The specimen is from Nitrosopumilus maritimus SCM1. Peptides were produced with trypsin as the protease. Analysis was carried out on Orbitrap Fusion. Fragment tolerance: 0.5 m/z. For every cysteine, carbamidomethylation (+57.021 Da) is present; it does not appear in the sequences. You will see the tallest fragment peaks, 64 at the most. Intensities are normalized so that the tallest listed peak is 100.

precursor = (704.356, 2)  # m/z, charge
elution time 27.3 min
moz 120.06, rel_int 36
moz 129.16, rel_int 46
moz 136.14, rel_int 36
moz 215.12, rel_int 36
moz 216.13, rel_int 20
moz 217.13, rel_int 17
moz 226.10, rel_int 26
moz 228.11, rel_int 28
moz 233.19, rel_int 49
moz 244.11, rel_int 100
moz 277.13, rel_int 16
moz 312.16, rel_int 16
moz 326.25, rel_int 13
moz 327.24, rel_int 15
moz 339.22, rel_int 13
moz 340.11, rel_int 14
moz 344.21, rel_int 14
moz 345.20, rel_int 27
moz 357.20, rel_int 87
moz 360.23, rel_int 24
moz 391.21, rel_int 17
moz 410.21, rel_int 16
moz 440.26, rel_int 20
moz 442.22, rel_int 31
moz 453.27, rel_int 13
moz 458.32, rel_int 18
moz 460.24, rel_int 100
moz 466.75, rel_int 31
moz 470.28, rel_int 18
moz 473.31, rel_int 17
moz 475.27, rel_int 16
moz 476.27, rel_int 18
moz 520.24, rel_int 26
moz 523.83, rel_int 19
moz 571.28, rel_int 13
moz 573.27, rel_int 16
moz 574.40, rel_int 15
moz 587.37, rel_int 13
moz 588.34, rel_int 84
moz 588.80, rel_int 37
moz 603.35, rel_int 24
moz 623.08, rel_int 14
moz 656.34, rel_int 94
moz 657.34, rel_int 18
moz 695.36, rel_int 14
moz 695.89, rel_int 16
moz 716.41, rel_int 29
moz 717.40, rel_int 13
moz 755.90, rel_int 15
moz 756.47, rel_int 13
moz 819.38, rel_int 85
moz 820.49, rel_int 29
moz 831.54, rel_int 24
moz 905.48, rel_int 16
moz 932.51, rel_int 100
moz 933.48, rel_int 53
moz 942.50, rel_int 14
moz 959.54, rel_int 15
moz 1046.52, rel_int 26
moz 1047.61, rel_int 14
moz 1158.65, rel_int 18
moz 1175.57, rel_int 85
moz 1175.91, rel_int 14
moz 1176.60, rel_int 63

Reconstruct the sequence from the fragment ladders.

Precursor m/z = 704.356, charge = 2+, neutral mass = 1406.697 Da.

With water plus a proton (19.018) as the starting point, the y ladder from the C-terminus reads:
y1 120.06: +101.04 = T
y2 233.19: +113.13 = L/I
y4 476.27: +243.08 = a gap that may be D + K/Q, or E + N, or G + W, or R + S (this step gives no order)
Gap from the last y ion to MH+: 931.43 = a gap of unknown composition

The b series is read from the N-terminus and starts from a proton (1.007):
b2 217.13: +216.12 = a gap that may be D + T, or E + S (this step gives no order)
b3 345.20: +128.07 = K/Q
b4 460.24: +115.04 = D
b6 656.34: +196.10 = a gap that may be P + V (this step gives no order)
b7 819.38: +163.04 = Y
b8 932.51: +113.13 = L/I
b9 1046.52: +114.01 = N
b10 1175.57: +129.05 = E
Interval from the last b ion to the full peptide (MH+ less H2O): 214.12 = a gap that may be D + V, or L/I + T (this step gives no order)

Partial sequence: [216.12 Da](K/Q)D[196.10 Da]YLNELT. Each L may be isoleucine.

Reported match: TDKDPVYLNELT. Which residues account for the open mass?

The gap of 216.12 is TD, calculated 216.075.
The gap of 196.10 is PV, calculated 196.121.
The whole peptide comes to 1406.693 Da, against 1406.697 measured.

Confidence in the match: 99%
Assigned peaks: 460.24 (b4), 932.51 (b8), 656.34 (b6), 1175.57 (b10), 819.38 (b7), 588.34 (b10^2), 933.48 (b8 iso1), 233.19 (y2), 120.06 (y1), 136.14 (Imm-Y), 215.12 (y2-H2O), 442.22 (b4-H2O), 466.75 (b8^2), 820.49 (b7 iso1), 345.20 (b3), 1046.52 (b9), 476.27 (y4), 657.34 (b6 iso1), 217.13 (b2), 410.21 (b7^2), 327.24 (b3-H2O), 344.21 (y3-H2O), 1047.61 (b9 iso1), 695.36 (precursor-H2O^2), 571.28 (y5-H2O)